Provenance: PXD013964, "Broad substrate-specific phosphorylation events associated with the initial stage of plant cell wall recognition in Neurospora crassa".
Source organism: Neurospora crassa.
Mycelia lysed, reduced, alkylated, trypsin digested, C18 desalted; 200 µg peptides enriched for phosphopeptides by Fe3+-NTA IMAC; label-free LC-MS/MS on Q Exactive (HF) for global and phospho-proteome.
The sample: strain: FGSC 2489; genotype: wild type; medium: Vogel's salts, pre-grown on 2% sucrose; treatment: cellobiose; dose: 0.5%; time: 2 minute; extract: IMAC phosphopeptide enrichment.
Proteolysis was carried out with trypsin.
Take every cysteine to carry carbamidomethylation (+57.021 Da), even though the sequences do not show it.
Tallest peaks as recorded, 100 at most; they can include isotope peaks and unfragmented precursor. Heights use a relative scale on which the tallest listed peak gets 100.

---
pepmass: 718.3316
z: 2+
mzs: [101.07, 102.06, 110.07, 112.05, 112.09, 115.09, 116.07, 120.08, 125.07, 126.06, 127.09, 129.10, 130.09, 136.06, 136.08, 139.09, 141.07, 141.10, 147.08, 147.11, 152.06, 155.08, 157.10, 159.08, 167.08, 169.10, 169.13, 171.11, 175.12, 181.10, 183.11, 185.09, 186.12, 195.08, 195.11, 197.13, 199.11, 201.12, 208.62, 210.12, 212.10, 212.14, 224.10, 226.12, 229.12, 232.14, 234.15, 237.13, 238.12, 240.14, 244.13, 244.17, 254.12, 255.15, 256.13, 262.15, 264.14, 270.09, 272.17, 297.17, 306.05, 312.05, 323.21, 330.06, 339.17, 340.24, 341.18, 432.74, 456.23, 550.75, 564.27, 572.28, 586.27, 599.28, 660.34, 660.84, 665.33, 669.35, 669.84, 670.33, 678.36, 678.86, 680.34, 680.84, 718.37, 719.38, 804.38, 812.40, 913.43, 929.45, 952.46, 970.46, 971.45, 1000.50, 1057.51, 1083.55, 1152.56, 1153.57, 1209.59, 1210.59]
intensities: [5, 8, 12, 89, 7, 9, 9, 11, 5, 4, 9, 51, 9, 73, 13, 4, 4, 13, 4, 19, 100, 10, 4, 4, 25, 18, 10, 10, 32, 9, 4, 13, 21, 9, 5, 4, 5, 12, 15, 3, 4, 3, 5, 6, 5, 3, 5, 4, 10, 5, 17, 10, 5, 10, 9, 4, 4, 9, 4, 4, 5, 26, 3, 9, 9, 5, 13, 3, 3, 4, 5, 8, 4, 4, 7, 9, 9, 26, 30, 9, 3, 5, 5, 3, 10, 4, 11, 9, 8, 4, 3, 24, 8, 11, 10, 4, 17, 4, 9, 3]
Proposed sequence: KGS[Phospho]IGTFTSQSSR - very high, 99%
Molecular formula: C56H95N18O24P
Monoisotopic mass: 1434.6504 Da
Precursor error: -1.2 ppm
Explained intensity: 20%
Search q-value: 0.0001
Organism: Neurospora crassa
Measured neutral mass: 1434.649 Da
Order taken from the database: K1-G2, S9-S11
Interpreted peaks:
- y1, 175.12
- prec-H3PO4(2+), 669.35
- y9, 970.46
- b2, 186.12
- b2-NH3, 169.10
- y11-H3PO4, 1152.56
- immonium F, 120.08
- b3-H3PO4, 255.15
- y6, 665.33
- y7, 812.40
- y12-H3PO4, 1209.59
- y8, 913.43
- immonium R-NH3, 112.09
- immonium Q, 101.07
- y5, 564.27
- y2, 262.15
- y11-H3PO4 13C, 1153.57
- y10, 1083.55
- y9-H2O, 952.46
- y12-H3PO4 13C, 1210.59